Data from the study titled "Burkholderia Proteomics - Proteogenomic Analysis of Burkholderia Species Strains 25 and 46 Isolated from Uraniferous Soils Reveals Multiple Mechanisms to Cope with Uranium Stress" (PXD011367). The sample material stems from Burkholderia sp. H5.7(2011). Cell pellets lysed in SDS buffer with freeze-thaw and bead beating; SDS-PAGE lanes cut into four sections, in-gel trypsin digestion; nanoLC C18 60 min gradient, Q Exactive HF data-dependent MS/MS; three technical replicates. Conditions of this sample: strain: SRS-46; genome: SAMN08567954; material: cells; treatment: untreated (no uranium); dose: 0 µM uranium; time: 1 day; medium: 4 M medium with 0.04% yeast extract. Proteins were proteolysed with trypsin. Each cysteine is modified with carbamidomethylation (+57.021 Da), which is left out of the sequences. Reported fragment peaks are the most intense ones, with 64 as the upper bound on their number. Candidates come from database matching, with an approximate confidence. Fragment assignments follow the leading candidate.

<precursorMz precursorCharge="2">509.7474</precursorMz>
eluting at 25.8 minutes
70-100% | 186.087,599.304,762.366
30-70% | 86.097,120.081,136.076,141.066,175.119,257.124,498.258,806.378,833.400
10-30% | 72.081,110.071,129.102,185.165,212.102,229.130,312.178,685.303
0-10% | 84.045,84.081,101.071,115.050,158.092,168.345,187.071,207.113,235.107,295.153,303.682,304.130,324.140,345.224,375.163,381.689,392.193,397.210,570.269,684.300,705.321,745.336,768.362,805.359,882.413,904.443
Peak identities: imm(H) at 110.071, b2 at 115.050, imm(Y) at 136.076, a3 at 158.092, y1 at 175.119, b3 at 186.087, internal AY-CO at 207.113, a4 at 229.130, internal AY at 235.107, b4 at 257.124, y2-NH3 at 295.153, y2 at 312.178, y5 2+ at 381.689, y3 at 498.258, y4 at 599.304, y5-NH3 at 745.336, y5 at 762.366, y6 at 833.400, y7 at 904.443
Leading candidate: GGAAYTWHR
Assignment confidence: 0.99
Close rivals: -
Modifications: none
Molecular formula: C46H63N15O12
Calculated mass: 1017.4781 Da
Precursor mass error: +2.1 ppm
Backbone bonds with an ion: 7 of 8
Order not fixed by the main ion series: none